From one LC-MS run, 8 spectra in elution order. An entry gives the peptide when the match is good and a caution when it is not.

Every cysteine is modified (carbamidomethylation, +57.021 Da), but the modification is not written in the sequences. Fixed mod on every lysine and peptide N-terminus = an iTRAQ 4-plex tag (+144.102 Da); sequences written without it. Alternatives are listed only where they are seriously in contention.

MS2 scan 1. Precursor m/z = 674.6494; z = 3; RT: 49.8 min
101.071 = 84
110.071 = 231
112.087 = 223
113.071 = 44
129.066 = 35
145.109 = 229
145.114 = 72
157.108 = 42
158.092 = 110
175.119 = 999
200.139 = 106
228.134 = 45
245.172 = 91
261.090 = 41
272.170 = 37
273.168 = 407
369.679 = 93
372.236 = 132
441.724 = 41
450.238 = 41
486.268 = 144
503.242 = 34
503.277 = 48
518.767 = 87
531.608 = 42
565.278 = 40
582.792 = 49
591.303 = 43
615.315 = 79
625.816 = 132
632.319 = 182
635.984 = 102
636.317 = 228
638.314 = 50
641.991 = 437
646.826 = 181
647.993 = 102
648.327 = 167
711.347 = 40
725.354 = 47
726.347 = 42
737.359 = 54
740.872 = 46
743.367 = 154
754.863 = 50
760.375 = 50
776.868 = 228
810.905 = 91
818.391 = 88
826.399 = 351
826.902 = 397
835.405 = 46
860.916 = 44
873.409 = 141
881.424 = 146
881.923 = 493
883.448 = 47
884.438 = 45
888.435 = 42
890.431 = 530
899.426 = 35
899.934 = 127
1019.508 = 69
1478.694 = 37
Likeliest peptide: QVMEQQHRQES(ph)LER, probability 99%
Mods: phosphorylation on S11
Formula: C76[13C]3H133N27[15N]O30PS
Order not shown by the fragments: H7-R8, Q9-E13
Marked peaks: y_1 = 175.119, b_1 = 273.168, b_2 = 372.236, b_3 = 503.277, b_4 = 632.319, b_5 = 760.375, b_6 = 888.435, b_8++ = 591.303, y_1-H2O = 157.108, y_1-NH3 = 158.092, y_4-H3PO4 = 486.268, y_5-H3PO4 = 615.315, y_6-H3PO4 = 743.367, y_7-H3PO4++ = 450.238, y_8-H3PO4++ = 518.767, y_12-H3PO4++ = 776.868, y_13-H3PO4++ = 826.399, b_8-NH3++ = 582.792, b_12-H3PO4++ = 810.905, a_1 = 245.172, prec-H3PO4+++ = 641.991, int. ME = 261.090, imm Q = 101.071, imm H = 110.071, imm R-NH3 = 112.087, whole tag = 145.109, y_13-H3PO4++ M+1 = 826.902

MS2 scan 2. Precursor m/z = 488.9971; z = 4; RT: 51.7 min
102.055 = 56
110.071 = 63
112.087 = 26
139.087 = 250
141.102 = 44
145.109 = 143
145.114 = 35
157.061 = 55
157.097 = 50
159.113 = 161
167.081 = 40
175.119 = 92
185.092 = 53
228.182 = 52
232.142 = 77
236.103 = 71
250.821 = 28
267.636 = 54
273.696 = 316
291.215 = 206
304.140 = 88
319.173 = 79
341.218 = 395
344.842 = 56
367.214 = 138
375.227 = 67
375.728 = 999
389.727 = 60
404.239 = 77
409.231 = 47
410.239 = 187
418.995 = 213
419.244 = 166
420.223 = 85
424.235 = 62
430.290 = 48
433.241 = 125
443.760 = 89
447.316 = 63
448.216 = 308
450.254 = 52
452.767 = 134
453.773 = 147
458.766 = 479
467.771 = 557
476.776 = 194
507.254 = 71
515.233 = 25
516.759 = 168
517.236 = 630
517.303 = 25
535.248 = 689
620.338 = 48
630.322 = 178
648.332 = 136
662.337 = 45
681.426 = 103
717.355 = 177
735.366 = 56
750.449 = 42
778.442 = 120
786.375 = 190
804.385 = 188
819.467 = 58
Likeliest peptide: SSESLSSVPSS(ph)PHRK, probability 99%
Mods: phosphorylation on S11
Formula: C73[13C]6H134N23[15N]2O30P
Order not shown by the fragments: S7-V8, P9-S11, P12-H13
Marked peaks: y_1 = 291.215, y_2 = 447.316, y_4 = 681.426, y_4++ = 341.218, y_7++ = 516.759, y_7+++ = 344.842, b_1 = 232.142, b_2 = 319.173, b_3 = 448.216, b_4 = 535.248, b_5 = 648.332, b_6 = 735.366, y_2-NH3 = 430.290, y_5-H3PO4 = 750.449, y_5-H3PO4++ = 375.728, y_6-H3PO4++ = 419.244, y_7-H3PO4++ = 467.771, y_8-H3PO4++ = 517.303, b_4-H2O = 517.236, b_5-H2O = 630.322, b_6-H2O = 717.355, b_7-H2O = 804.385, a_3 = 420.223, a_4 = 507.254, a_5 = 620.338, int. PS-CO = 157.097, int. PS-H2O = 167.081, int. PS = 185.092, imm E = 102.055, imm H = 110.071, imm R-NH3 = 112.087, whole tag = 145.109

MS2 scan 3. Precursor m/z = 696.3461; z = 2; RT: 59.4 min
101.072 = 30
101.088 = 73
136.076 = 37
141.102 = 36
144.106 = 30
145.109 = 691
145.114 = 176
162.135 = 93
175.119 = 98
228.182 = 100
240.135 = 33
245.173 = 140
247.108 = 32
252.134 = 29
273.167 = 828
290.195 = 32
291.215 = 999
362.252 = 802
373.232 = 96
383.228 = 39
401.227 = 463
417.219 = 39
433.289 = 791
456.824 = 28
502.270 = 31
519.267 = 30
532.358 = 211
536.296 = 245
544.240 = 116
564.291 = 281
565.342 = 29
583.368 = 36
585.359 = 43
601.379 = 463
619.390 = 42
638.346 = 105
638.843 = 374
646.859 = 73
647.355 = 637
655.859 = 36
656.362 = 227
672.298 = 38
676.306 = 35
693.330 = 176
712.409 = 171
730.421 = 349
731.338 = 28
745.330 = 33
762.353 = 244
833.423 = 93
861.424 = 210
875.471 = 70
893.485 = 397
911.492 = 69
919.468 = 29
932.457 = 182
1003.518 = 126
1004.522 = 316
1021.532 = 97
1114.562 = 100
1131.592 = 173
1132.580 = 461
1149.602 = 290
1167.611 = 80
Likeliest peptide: QQYES(ph)VAAK, probability 99%
Mods: phosphorylation on S5
Formula: C52[13C]6H95N14[15N]2O21P
Order not shown by the fragments: none
Marked peaks: y_1 = 291.215, y_2 = 362.252, y_3 = 433.289, y_4 = 532.358, b_1 = 273.167, b_2 = 401.227, b_3 = 564.291, b_4 = 693.330, y_5-H3PO4 = 601.379, y_6-H3PO4 = 730.421, y_7-H3PO4 = 893.485, b_4-NH3 = 676.306, b_5-H3PO4 = 762.353, b_6-H3PO4 = 861.424, b_7-H3PO4 = 932.457, a_1 = 245.173, a_2 = 373.232, a_3 = 536.296, prec-H3PO4++ = 647.355, imm Q = 101.072, imm Y = 136.076, whole tag = 145.109

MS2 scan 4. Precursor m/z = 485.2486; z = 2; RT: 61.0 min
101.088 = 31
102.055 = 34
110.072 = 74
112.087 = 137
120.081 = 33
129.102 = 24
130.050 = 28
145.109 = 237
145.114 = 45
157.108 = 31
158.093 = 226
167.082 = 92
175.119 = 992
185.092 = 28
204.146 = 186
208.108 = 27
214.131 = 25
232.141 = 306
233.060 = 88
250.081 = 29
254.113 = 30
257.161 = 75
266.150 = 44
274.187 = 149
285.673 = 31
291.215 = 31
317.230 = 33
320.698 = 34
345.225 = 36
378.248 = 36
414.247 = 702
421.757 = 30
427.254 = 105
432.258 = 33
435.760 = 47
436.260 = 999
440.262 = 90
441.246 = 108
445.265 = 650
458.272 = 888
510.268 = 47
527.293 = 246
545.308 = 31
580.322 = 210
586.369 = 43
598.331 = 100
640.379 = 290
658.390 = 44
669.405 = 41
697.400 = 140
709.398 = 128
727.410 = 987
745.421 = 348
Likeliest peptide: SLS(ph)PSVR, probability 99%
Mods: phosphorylation on S3
Formula: C35[13C]3H69N11[15N]O15P
Order not shown by the fragments: P4-S5
Marked peaks: y_1 = 175.119, y_2 = 274.187, y_4 = 458.272, b_1 = 232.141, b_2 = 345.225, y_1-H2O = 157.108, y_1-NH3 = 158.093, y_2-NH3 = 257.161, y_4-H2O = 440.262, y_4-NH3 = 441.246, y_5-H3PO4 = 527.293, y_6-H3PO4 = 640.379, b_3-H3PO4 = 414.247, b_5-H3PO4 = 598.331, b_6-H3PO4 = 697.400, a_1 = 204.146, a_2 = 317.230, prec-H3PO4++ = 436.260, int. PS-H2O = 167.082, int. PS = 185.092, imm R-NH3 = 112.087, whole tag = 145.109

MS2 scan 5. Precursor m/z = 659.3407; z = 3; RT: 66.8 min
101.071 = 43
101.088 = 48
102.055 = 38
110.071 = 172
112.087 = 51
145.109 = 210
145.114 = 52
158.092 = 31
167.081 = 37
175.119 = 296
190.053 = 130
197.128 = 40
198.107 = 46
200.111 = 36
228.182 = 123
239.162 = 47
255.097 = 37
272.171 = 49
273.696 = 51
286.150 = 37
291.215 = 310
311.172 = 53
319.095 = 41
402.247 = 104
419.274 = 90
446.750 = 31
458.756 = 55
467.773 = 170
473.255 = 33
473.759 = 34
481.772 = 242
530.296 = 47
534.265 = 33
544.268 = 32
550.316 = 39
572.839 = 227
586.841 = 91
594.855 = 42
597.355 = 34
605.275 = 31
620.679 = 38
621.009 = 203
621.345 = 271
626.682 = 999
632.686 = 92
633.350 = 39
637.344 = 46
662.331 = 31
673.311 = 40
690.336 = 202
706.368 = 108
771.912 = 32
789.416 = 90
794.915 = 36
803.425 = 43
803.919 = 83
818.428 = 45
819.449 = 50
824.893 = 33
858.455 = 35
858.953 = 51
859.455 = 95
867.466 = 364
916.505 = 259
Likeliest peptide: RMEEKPLS(ph)SMQK, probability 98%
Mods: phosphorylation on S8
Formula: C72[13C]9H143N21[15N]3O26PS2
Order not shown by the fragments: R1-E4
Marked peaks: y_1 = 291.215, y_2 = 419.274, y_3 = 550.316, y_4 = 637.344, b_4 = 690.336, b_5++ = 481.772, b_6++ = 530.296, b_7++ = 586.841, y_2-NH3 = 402.247, y_5-H3PO4 = 706.368, y_6-H3PO4 = 819.449, y_7-H3PO4 = 916.505, y_7-H3PO4++ = 458.756, y_8-H3PO4++ = 594.855, y_11-H3PO4++ = 789.416, b_3-NH3 = 544.268, b_4-NH3 = 673.311, b_5-NH3++ = 473.255, b_8-H3PO4++ = 621.345, prec-H3PO4+++ = 626.682, int. MEEK = 662.331, imm Q = 101.071, imm E = 102.055, imm R-NH3 = 112.087, whole tag = 145.109, b_5-NH3++ M+1 = 473.759

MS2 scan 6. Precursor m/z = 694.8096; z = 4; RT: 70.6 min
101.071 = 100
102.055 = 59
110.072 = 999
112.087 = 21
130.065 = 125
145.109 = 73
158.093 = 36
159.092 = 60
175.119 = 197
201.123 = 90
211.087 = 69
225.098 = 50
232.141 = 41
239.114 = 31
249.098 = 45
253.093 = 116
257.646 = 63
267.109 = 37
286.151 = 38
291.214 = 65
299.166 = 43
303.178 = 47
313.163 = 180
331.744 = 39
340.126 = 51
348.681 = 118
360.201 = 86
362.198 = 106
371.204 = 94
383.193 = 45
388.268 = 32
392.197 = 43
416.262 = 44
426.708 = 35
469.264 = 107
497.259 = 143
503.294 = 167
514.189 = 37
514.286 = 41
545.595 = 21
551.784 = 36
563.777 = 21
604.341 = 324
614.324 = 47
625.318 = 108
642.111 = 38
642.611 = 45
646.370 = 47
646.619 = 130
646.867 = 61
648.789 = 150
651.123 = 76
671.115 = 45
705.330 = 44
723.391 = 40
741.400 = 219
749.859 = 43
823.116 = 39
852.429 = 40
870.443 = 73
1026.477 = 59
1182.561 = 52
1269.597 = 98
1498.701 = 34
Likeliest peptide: SQHQASSSSHDLSGS(ph)WEHTSLQR, probability 80%; alternatively SQHQASSSSHDLS(ph)GSWEHTSLQR, probability 15%
Localization is not certain.
Marked peaks for the leading candidate: y_1 = 175.119, y_2 = 303.178, y_3 = 416.262, y_4 = 503.294, y_5 = 604.341, y_6 = 741.400, y_6++ = 371.204, y_7 = 870.443, b_1 = 232.141, b_2 = 360.201, b_3 = 497.259, b_4 = 625.318, b_4++ = 313.163, b_5++ = 348.681, b_6++ = 392.197, b_11++ = 648.789, b_12++ = 705.330, y_1-NH3 = 158.093, y_2-NH3 = 286.151, y_6-H2O = 723.391, y_6-H2O++ = 362.198, y_7-H2O = 852.429, y_10-H3PO4 = 1182.561, y_11-H3PO4 = 1269.597, b_6-H2O++ = 383.193, b_7-H2O++ = 426.708, b_9-H2O = 1026.477, a_3 = 469.264, int. LS = 201.123, int. SH = 225.098, int. HT = 239.114, int. EH-H2O = 249.098, int. HD = 253.093, int. EH = 267.109, int. SHD = 340.126, imm Q = 101.071, imm E = 102.055, imm H = 110.072, imm R-NH3 = 112.087, imm W = 159.092, whole tag = 145.109

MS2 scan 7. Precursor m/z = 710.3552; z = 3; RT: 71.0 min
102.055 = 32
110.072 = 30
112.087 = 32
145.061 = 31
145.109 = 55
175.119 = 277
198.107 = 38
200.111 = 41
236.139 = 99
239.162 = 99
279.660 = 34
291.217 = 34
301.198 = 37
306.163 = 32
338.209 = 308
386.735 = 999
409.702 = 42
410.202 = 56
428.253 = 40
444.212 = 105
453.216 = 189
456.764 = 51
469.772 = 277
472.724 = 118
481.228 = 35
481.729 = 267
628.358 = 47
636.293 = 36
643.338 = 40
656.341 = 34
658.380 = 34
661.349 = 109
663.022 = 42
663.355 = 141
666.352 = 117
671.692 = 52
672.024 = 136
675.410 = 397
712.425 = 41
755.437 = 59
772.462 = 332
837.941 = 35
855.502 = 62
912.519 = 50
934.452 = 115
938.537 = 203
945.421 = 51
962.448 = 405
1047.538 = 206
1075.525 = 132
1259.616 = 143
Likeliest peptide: RQEMESGITT(ph)PPKMR, probability 99%
Mods: phosphorylation on T10
Formula: C80[13C]6H150N25[15N]2O29PS2
Order not shown by the fragments: R1-E3, M4-E5, T9-T10, P12-K13
Marked peaks: y_1 = 175.119, y_2 = 306.163, y_4 = 675.410, y_4++ = 338.209, y_5 = 772.462, y_5++ = 386.735, y_10++ = 656.341, b_3++ = 279.660, b_5++ = 409.702, b_6++ = 453.216, b_7 = 962.448, b_7++ = 481.729, b_8 = 1075.525, y_4-NH3 = 658.380, y_5-NH3 = 755.437, y_6-H3PO4 = 855.502, y_6-H3PO4++ = 428.253, b_6-H2O++ = 444.212, b_7-NH3 = 945.421, b_7-H2O++ = 472.724, b_10-H3PO4 = 1259.616, a_7 = 934.452, a_8 = 1047.538, int. SG = 145.061, imm E = 102.055, imm R-NH3 = 112.087, whole tag = 145.109

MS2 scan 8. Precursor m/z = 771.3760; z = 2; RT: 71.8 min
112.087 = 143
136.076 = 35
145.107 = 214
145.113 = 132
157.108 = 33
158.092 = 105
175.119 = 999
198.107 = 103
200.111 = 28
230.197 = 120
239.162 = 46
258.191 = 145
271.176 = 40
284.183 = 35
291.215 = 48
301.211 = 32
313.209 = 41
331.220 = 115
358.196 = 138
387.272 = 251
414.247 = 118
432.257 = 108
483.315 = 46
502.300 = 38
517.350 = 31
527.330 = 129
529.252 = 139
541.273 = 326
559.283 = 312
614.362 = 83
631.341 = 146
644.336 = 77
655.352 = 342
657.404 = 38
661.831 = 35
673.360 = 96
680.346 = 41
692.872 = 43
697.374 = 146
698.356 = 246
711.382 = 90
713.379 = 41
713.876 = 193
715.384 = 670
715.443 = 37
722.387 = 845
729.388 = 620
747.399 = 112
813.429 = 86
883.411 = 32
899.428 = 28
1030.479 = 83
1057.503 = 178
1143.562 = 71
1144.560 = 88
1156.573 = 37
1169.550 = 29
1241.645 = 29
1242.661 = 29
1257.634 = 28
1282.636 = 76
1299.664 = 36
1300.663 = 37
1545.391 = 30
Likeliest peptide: LSSLS(ph)DPASERR, probability 95%
Mods: phosphorylation on S5
Formula: C57[13C]3H105N19[15N]O25P
Order not shown by the fragments: L4-D6, P7-E10
Marked peaks: y_1 = 175.119, y_2 = 331.220, y_6 = 715.384, y_6++ = 358.196, b_1 = 258.191, b_3 = 432.257, y_1-H2O = 157.108, y_1-NH3 = 158.092, y_2-H2O = 313.209, y_6-H2O = 697.374, y_6-NH3 = 698.356, y_8-H3PO4 = 899.428, b_3-H2O = 414.247, b_4-H2O = 527.330, b_5-H3PO4 = 614.362, b_6-H3PO4 = 729.388, a_1 = 230.197, prec-H3PO4++ = 722.387, int. PASER = 541.273, imm R-NH3 = 112.087

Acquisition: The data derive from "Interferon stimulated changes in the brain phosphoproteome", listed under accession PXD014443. The sample derives from Mus musculus. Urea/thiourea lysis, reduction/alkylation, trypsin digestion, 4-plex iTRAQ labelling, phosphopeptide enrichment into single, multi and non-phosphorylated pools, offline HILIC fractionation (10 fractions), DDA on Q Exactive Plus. The sample: material: primary astrocytes; extract: singly phosphorylated peptides; fraction: 2. The enzyme used for digestion was trypsin.